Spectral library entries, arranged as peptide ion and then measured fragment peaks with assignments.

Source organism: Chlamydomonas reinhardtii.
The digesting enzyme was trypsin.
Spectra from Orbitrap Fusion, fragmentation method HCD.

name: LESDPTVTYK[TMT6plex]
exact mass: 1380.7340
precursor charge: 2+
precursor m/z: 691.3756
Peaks
[104.171] 0.01; [116.071] 0.01; [171.113] 0.05 <internal PT-CO>; [173.129] 0.02 <internal TV-CO>;
[173.474] 0.01; [181.097] 0.09 <internal PT-H2O>; [183.113] 0.01 <internal TV-H2O>; [197.129] 0.01;
[198.077] 0.02; [199.108] 0.11 <internal PT>; [201.123] 0.03 <internal TV>; [203.066] 0.01 <internal SD>;
[215.139] 0.27 <a2>; [230.170] 0.06 <whole tag>; [243.134] 0.25 <b2>; [269.114] 0.03;
[270.182] 0.01; [280.165] 0.08 <internal PTV-H2O>; [296.088] 0.01; [296.125] 0.03 <internal DPT-H2O>;
[298.176] 0.05 <internal PTV>; [300.120] 0.01 <internal SDP>; [312.156] 0.02 <b3-H2O>; [314.098] 0.03 <internal ESD-H2O>;
[314.136] 0.02 <internal DPT>; [330.167] 0.03 <b3>; [332.108] 0.03 <internal ESD>; [375.275] 0.01;
[376.276] 0.25 <y1>; [381.217] 0.03; [383.156] 0.04; [395.195] 0.02;
[399.228] 0.03 <internal PTVT>; [401.166] 0.02 <internal SDPT>; [411.752] 0.02 <y5-H2O^2>; [427.180] 0.04 <b4-H2O>;
[445.193] 0.08 <b4>; [460.277] 0.03 <y6-H2O^2>; [469.283] 0.13 <y6^2>; [482.224] 0.03;
[494.188] 0.02; [500.235] 0.02; [512.203] 0.02; [538.338] 0.02;
[539.340] 0.40 <y2>; [544.271] 0.01; [596.362] 0.02; [611.264] 0.01;
[622.380] 0.02 <y3-H2O>; [625.283] 0.02 <b6-H2O>; [639.386] 0.04; [640.296] 0.02;
[640.388] 1.00 <y3>; [643.296] 0.02 <b6>; [659.873] 0.03; [682.365] 0.01 <precursor-H2O^2>;
[701.413] 0.01; [721.447] 0.01 <y4-H2O>; [724.355] 0.02 <b7-H2O>; [738.457] 0.02;
[739.457] 0.34 <y4>; [742.361] 0.02 <b7>; [788.452] 0.01; [822.498] 0.02 <y5-H2O>;
[839.495] 0.01; [840.505] 0.23 <y5>; [850.489] 0.05; [875.482] 0.03;
[893.532] 0.01; [919.550] 0.05 <y6-H2O>; [936.562] 0.02; [937.558] 0.61 <y6>;
[1052.587] 0.05 <y7>; [1121.606] 0.01 <y8-H2O>; [1139.617] 0.12 <y8>
Probability correct: 0.99

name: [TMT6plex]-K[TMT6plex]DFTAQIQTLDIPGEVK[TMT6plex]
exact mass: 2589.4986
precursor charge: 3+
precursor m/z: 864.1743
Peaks
[101.071] 0.01 <immonium Q>; [173.472] 0.07; [230.171] 0.06 <whole tag>; [248.182] 0.01;
[284.125] 0.02 <internal PGE>; [304.057] 0.01; [313.187] 0.01 <internal AQI>; [330.167] 0.02 <internal TLD>;
[351.732] 0.05 <b2^2>; [356.185] 0.01; [376.276] 0.13 <y1>; [379.733] 0.11 <y5^2>;
[383.194] 0.01 <internal DIPG>; [425.266] 0.02 <b3^2>; [440.212] 0.02; [458.227] 0.03 <internal QTLD>;
[475.345] 0.08 <y2>; [475.795] 0.02 <b4^2>; [497.815] 0.01; [511.310] 0.06 <b5^2>;
[519.820] 0.02; [561.341] 0.08; [566.331] 0.01 <b6-H2O^2>; [571.310] 0.01;
[574.837] 0.02; [575.232] 0.01; [575.338] 0.33 <b6^2>; [604.392] 0.03 <y3>;
[605.387] 0.01; [617.885] 0.03; [631.383] 0.02; [631.880] 0.23 <b7^2>;
[632.002] 0.01; [640.395] 0.03; [661.410] 0.11 <y4>; [669.449] 0.01;
[675.417] 0.01; [681.911] 0.04; [687.402] 0.02 <b8-NH3^2>; [690.374] 0.02;
[695.411] 0.02; [695.910] 0.29 <b8^2>; [702.454] 0.05 <b2>; [715.930] 0.01;
[724.431] 0.05; [732.438] 0.03; [736.928] 0.02; [737.431] 0.16 <b9-H2O^2>;
[745.923] 0.02; [746.433] 0.14 <b9^2>; [757.471] 0.04; [758.344] 0.02;
[758.462] 1.00 <y5>; [763.414] 0.02; [767.400] 0.01; [780.477] 0.01;
[789.467] 0.01; [793.977] 0.04 <b10-H2O^2>; [794.468] 0.05 <b10-NH3^2>; [802.975] 0.03 <b10^2>;
[833.454] 0.01; [838.467] 0.02; [851.485] 0.04 <b11-H2O^2>; [851.976] 0.10 <b11-NH3^2>;
[858.509] 0.02 <precursor-NH3^3>; [859.991] 0.05; [860.491] 0.71 <b11^2>; [871.548] 0.11 <y6>;
[894.028] 0.01; [903.039] 0.04; [903.528] 0.02; [917.030] 0.08 <b12^2>;
[950.575] 0.02 <b4>; [968.553] 0.01 <y7-H2O>; [986.570] 0.16 <y7>; [1004.607] 0.01;
[1021.620] 0.06 <b5>; [1058.026] 0.01; [1066.500] 0.03; [1099.668] 0.05 <y8>;
[1100.656] 0.03; [1121.667] 0.02 <a6>; [1122.691] 0.01; [1149.668] 0.12 <b6>;
[1200.701] 0.07 <y9>; [1218.119] 0.01; [1218.699] 0.03; [1226.537] 0.03;
[1234.729] 0.02; [1262.745] 0.06 <b7>; [1311.752] 0.01 <y10-NH3>; [1328.752] 0.03 <y10>;
[1390.792] 0.03; [1391.832] 0.02; [1441.860] 0.01 <y11>; [1493.491] 0.01;
[1625.924] 0.01; [1743.689] 0.01; [1800.896] 0.01; [1930.190] 0.02
Probability correct: 0.99

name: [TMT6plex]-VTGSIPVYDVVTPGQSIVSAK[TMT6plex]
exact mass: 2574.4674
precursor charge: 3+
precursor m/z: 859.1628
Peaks
[123.959] 0.02; [136.076] 0.08 <immonium Y>; [155.081] 0.02 <internal PG>; [169.097] 0.02;
[169.134] 0.05 <internal PV-CO>; [171.112] 0.01; [172.108] 0.01; [173.475] 0.06;
[175.119] 0.01; [197.129] 0.06 <internal PV>; [201.123] 0.03 <internal SI>; [216.098] 0.01 <internal QS>;
[226.118] 0.01; [230.171] 0.08 <whole tag>; [255.144] 0.01; [279.098] 0.04 <internal YD>;
[283.140] 0.12 <internal PGQ>; [300.194] 0.02 <internal VVT>; [329.239] 0.02 <b1>; [352.162] 0.05;
[360.193] 0.02 <internal PVY>; [370.172] 0.06 <internal PGQS>; [376.276] 0.15 <y1>; [378.164] 0.03 <internal VYD>;
[384.187] 0.02 <internal TPGQ>; [392.742] 0.14; [430.285] 0.02 <b2>; [433.299] 0.01;
[442.277] 0.05; [447.311] 0.11 <y2>; [455.262] 0.02; [464.236] 0.02;
[465.245] 0.05; [475.219] 0.44 <internal PVYD>; [483.257] 0.03 <internal PGQSI>; [516.344] 0.01;
[523.806] 0.02; [534.346] 0.29 <y3>; [546.293] 0.02; [549.822] 0.02 <y9-NH3^2>;
[554.336] 0.01; [556.334] 0.02 <b4-H2O>; [558.336] 0.12 <y9^2>; [574.349] 0.14;
[578.284] 0.02; [581.322] 0.03; [608.856] 0.06 <y10^2>; [616.862] 0.02;
[629.425] 0.02; [630.434] 0.04; [630.856] 0.03; [632.411] 0.02;
[633.414] 0.39 <y4>; [659.431] 0.11 <a5>; [669.419] 0.08 <b5-H2O>; [673.363] 0.02;
[686.418] 0.03; [687.283] 0.01; [687.424] 1.00 <b5>; [720.408] 0.02;
[721.420] 0.02; [730.913] 0.05; [745.396] 0.01; [746.501] 0.12 <y5>;
[774.417] 0.02; [778.416] 0.01; [784.472] 0.02 <b6>; [833.533] 0.21 <y6>;
[836.464] 0.03; [854.195] 0.01; [854.446] 0.02; [855.544] 0.02;
[882.536] 0.01; [883.546] 0.29 <b7>; [889.517] 0.02; [892.520] 0.01;
[927.473] 0.02; [932.475] 0.03; [943.571] 0.01 <y7-H2O>; [944.567] 0.02 <y7-NH3>;
[961.588] 0.04 <y7>; [989.563] 0.02; [1018.613] 0.09 <y8>; [1046.607] 0.06 <b8>;
[1097.656] 0.03 <y9-H2O>; [1098.645] 0.02 <y9-NH3>; [1103.622] 0.03; [1114.664] 0.04;
[1115.663] 0.74 <y9>; [1160.628] 0.02; [1161.636] 0.39 <b9>; [1172.684] 0.02;
[1216.711] 0.20 <y10>; [1260.706] 0.14 <b10>; [1315.789] 0.05 <y11>; [1359.776] 0.11 <b11>;
[1416.790] 0.03; [1442.804] 0.04 <b12-H2O>; [1460.831] 0.08 <b12>; [1933.573] 0.02
Probability correct: 0.99

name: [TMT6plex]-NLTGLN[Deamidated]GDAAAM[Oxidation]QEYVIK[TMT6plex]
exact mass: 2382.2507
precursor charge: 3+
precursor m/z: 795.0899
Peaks
[101.071] 0.09 <immonium Q>; [120.080] 0.12; [136.076] 0.20 <immonium Y>; [138.055] 0.20;
[159.076] 0.09 <internal TG>; [165.069] 0.08; [166.086] 0.14; [173.475] 0.22;
[175.119] 0.08; [201.087] 0.09; [204.087] 0.18; [212.103] 0.10;
[213.086] 0.09; [219.079] 0.07 <internal AM[Oxidation]>; [223.107] 0.10; [230.171] 0.31 <whole tag>;
[248.181] 0.07; [258.109] 0.13 <internal QE>; [276.102] 0.13 <internal M[Oxidation]Q>; [288.083] 0.20 <internal N[Deamidated]GD>;
[324.156] 0.09; [341.147] 0.07; [344.216] 0.09 <b1>; [347.141] 0.09 <internal AM[Oxidation]Q>;
[376.276] 0.98 <y1>; [388.712] 0.07; [405.147] 0.13 <internal M[Oxidation]QE>; [451.768] 0.07;
[454.258] 0.13; [457.302] 0.20 <b2>; [476.180] 0.07 <internal AM[Oxidation]QE>; [489.361] 1.00 <y2>;
[495.798] 0.07 <y6-H2O^2>; [508.270] 0.12; [523.345] 0.09; [524.289] 0.09;
[543.788] 0.22; [544.296] 0.07; [545.812] 0.09; [558.344] 0.18 <b3>;
[570.385] 0.10; [577.358] 0.15; [579.326] 0.19; [588.429] 0.65 <y3>;
[615.367] 0.23 <b4>; [624.332] 0.10; [666.367] 0.12; [670.417] 0.07;
[698.440] 0.12; [700.458] 0.10 <a5>; [728.452] 0.77 <b5>; [750.492] 0.08;
[751.491] 0.95 <y4>; [760.408] 0.21; [763.423] 0.08; [766.433] 0.09;
[776.415] 0.14; [784.897] 0.13; [816.893] 0.11; [843.484] 0.30 <b6>;
[844.476] 0.08; [847.441] 0.08; [880.542] 0.63 <y5>; [884.523] 0.07;
[900.501] 0.15 <b7>; [902.518] 0.10; [907.513] 0.35; [918.478] 0.07;
[953.567] 0.08; [955.510] 0.13; [956.004] 0.19; [964.544] 0.21;
[971.570] 0.13; [973.560] 0.09; [990.554] 0.07; [991.570] 0.17 <y6-NH3>;
[1008.601] 0.26 <y6>; [1015.526] 0.50 <b8>; [1037.563] 0.09; [1065.579] 0.19;
[1068.465] 0.15; [1086.565] 0.36 <b9>; [1091.632] 0.08 <y7-CH4SO>; [1114.584] 0.08;
[1129.601] 0.10 <a10>; [1136.620] 0.12; [1139.588] 0.08 <b10-H2O>; [1155.625] 0.08 <y7>;
[1156.602] 0.10; [1157.599] 0.67 <b10>; [1162.688] 0.07; [1167.515] 0.08;
[1189.629] 0.14; [1210.627] 0.07 <b11-H2O>; [1228.642] 0.58 <b11>; [1265.666] 0.19;
[1311.691] 0.07; [1330.571] 0.08; [1375.671] 0.10 <b12>; [1932.599] 0.08
Probability correct: 0.99

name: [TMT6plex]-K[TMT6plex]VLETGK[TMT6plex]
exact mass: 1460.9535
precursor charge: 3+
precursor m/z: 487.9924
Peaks
[173.466] 0.03; [173.485] 0.02; [176.158] 0.01; [230.170] 0.12 <whole tag>;
[276.164] 0.01; [280.220] 0.04; [294.218] 0.08 <b1^2>; [329.754] 0.08;
[343.259] 0.02; [343.752] 0.11 <b2^2>; [376.275] 0.02 <y1>; [386.298] 0.06;
[400.294] 0.12 <b3^2>; [430.298] 0.02; [433.300] 0.08 <y2>; [434.297] 0.02;
[450.818] 0.06; [463.962] 0.01; [464.634] 0.01; [464.815] 0.13 <b4^2>;
[469.309] 0.01; [470.304] 0.01; [473.313] 0.05; [481.990] 0.04 <precursor-H2O^3>;
[493.325] 0.02; [515.341] 0.03 <b5^2>; [529.368] 0.01; [534.345] 0.14 <y3>;
[543.853] 0.02 <b6^2>; [552.856] 0.05; [587.428] 0.03 <b1>; [616.396] 0.01;
[616.901] 0.09; [630.411] 0.01; [630.910] 0.02; [632.420] 0.01;
[642.449] 0.02; [643.912] 0.06; [651.921] 0.01; [652.423] 0.08;
[652.921] 1.00; [654.557] 0.01; [663.389] 0.13 <y4>; [666.918] 0.04;
[675.147] 0.01; [686.503] 0.01 <b2>; [700.433] 0.02; [771.498] 0.02;
[773.517] 0.01; [776.473] 0.11 <y5>; [799.584] 0.02 <b3>; [875.541] 0.07 <y6>;
[928.622] 0.02 <b4>; [929.600] 0.01; [947.563] 0.01; [1075.686] 0.02;
[1115.731] 0.01; [1147.702] 0.14; [1151.723] 0.05; [1153.726] 0.04;
[1154.747] 0.01; [1298.309] 0.01; [1433.573] 0.01
Probability correct: 0.99